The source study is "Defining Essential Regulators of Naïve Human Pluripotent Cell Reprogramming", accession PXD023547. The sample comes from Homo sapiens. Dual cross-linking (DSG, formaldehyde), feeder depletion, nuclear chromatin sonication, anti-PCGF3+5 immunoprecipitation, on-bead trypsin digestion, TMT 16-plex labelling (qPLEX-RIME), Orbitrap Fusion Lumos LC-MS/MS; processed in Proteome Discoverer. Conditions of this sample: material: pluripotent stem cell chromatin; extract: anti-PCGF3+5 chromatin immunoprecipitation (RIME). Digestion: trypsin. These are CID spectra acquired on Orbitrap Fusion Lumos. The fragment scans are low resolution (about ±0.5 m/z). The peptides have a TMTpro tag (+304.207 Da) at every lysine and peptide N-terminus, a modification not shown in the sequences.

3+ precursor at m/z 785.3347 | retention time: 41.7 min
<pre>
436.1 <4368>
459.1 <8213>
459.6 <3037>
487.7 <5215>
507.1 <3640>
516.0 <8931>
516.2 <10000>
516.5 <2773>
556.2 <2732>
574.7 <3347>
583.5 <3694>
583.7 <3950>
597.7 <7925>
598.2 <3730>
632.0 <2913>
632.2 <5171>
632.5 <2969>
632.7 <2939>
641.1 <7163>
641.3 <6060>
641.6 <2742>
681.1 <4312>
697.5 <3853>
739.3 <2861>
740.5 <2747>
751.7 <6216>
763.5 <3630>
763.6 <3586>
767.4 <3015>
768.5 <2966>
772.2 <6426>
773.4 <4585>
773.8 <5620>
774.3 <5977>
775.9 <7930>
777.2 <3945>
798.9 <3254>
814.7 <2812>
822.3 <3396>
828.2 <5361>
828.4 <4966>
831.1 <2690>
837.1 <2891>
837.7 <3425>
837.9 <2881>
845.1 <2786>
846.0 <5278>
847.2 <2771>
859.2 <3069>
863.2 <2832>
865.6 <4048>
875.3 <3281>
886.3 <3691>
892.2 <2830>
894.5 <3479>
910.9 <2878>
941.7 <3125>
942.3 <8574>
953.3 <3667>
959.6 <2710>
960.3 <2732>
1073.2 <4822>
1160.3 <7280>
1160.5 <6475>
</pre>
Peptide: GGHMDDGGYSMNFNMSSSR, probability 0.99
Calculated monoisotopic mass: 2352.9846 Da | Intensity explained: 32% | Cleavages seen: 11 of 18 | Neutral mass: 2352.982 Da | Residues whose order the peaks leave open: G1-H3, M4-D5, D6-G7, S16-R19
Labelled peaks: 516.2 = b8^2, 942.3 = y8, 597.7 = b9^2, 1160.3 = y10, 641.1 = b10^2, 828.2 = y7, 487.7 = b7^2, 1073.2 = y9, 436.1 = y4, 681.1 = y6, 777.2 = y14^2, 763.6 = b12^2, 894.5 = b14^2, 837.7 = b13^2, 632.5 = b10-H2O^2, 556.2 = b3, 960.3 = b15^2